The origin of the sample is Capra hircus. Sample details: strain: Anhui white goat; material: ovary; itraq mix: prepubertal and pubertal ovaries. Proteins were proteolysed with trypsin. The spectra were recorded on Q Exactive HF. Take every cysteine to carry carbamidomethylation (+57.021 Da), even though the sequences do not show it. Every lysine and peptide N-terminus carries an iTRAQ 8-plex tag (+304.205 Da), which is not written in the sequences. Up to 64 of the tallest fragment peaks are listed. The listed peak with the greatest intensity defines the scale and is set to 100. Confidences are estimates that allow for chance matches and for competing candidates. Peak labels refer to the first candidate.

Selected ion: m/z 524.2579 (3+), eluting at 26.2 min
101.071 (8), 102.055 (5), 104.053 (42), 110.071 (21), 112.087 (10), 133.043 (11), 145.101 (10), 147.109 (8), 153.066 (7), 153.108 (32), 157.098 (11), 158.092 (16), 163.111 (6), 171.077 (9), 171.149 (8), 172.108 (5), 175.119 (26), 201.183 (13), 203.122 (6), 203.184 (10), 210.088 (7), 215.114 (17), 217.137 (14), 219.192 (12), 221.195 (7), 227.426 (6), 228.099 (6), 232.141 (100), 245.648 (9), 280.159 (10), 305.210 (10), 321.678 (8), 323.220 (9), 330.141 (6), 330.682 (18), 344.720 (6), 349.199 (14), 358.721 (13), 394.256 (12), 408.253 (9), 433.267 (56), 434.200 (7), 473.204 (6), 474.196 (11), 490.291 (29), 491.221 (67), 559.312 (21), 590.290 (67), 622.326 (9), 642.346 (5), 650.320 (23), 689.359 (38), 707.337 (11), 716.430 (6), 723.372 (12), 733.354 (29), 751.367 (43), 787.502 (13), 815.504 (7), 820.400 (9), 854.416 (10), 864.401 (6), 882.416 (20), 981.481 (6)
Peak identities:
y1 +R: 175.119
y2 +G: 232.141
y4 +SD: 434.200
y5 +G: 491.221
y6 +V: 590.290
y7 +V: 689.359
y8 +M: 820.400
b1 +Q: 433.267
b2 +G: 490.291
b3 +C: 650.320
b4 +T: 751.367
b5 +M: 882.416
b6 +V: 981.481
y1-NH3: 158.092
y2-NH3: 215.114
y3-NH3: 330.141
y5-NH3: 474.196
b4-H2O: 733.354
b5-H2O: 864.401
a3: 622.326
a4: 723.372
a5: 854.416
internal VG: 157.098
imm(Q): 101.071
imm(M): 104.053
imm(R-NH3): 112.087
imm(C(cam)): 133.043
Potential peptides:
1) QGCTMVVGSDGR [very high, 99%]
Modified residues: only the fixed ones
Precursor mass error: -1.7 ppm
Explained intensity: 64%